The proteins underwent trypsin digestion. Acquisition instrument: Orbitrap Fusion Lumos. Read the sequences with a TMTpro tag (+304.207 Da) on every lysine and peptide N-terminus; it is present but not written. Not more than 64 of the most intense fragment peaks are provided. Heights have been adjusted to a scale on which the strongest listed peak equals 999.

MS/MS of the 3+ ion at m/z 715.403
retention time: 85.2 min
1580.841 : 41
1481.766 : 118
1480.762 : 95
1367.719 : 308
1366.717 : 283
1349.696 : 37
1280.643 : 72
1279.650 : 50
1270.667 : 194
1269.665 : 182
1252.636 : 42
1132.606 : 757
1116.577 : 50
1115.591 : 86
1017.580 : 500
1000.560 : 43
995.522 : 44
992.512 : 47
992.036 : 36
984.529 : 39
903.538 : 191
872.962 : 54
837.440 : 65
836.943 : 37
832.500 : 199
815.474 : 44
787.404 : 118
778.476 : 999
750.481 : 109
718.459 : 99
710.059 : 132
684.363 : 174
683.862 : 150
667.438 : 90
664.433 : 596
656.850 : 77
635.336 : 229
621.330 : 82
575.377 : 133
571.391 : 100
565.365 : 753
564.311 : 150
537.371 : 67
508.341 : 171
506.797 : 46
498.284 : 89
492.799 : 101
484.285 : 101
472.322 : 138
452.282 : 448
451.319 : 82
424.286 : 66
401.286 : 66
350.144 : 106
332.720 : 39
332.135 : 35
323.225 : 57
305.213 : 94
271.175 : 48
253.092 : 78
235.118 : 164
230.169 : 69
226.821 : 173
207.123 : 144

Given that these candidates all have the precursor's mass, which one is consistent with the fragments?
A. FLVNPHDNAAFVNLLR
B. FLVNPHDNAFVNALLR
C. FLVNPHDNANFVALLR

Candidate C, FLVNPHDNANFVALLR. A count of matched b and y ions gives 18 for A, 20 for B and 23 for C.

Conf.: almost certain, 99%
Fragment assignments:
778.48	b4
1132.61	y10
565.37	b2
664.43	b3
1017.58	y9
452.28	b1
1367.72	y12 isotope
1366.72	y12
635.34	y11^2+
832.50	y7
1270.67	y11 isotope
903.54	y8
1269.67	y11
684.36	y12^2+ isotope
235.12	int(PH)
564.31	b7^2+
683.86	y12^2+
207.12	int(PH-28)
472.32	y4
1481.77	y13 isotope
787.40	b11^2+
750.48	a4
350.14	int(PHD)
571.39	y5
718.46	y6
1480.76	y13
305.21	intact tag
498.28	b6-17^2+
621.33	b8^2+
253.09	int(HD)
656.85	b9^2+
537.37	a2
424.29	a1
401.29	y3
837.44	b12^2+ isotope
271.18	y2-17
506.80	b6^2+
815.47	y7-17
1000.56	y9-17
1252.64	y11-17
1349.70	y12-17
836.94	b12^2+